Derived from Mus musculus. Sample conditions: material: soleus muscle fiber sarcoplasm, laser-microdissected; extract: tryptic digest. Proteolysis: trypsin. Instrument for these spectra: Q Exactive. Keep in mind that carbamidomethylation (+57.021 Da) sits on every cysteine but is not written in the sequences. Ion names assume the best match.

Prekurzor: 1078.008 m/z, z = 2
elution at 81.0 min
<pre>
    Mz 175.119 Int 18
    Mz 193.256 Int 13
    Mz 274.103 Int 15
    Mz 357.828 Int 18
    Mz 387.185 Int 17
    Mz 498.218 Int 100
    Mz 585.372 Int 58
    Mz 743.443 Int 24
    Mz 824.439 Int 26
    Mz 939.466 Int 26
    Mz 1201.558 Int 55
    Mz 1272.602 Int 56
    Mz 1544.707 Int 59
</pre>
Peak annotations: y1 (175.119); int. SAD (274.103); int. LSAD (387.185); b5 (498.218); y7 (824.439); y8 (939.466); y10 (1201.558); y11 (1272.602); y14 (1544.707)
Rank 1: (-17.03)-QLSADLSGQAFDDALAEHQR
Chance of being right: 90%
Molecular formula: C91H139N27O34 | From protein: Myomesin-3 (Myom3, A2ABU4) | Position in protein: 1305-1324 | Protein's organism: Mus musculus | Observed mass: 2154.001 Da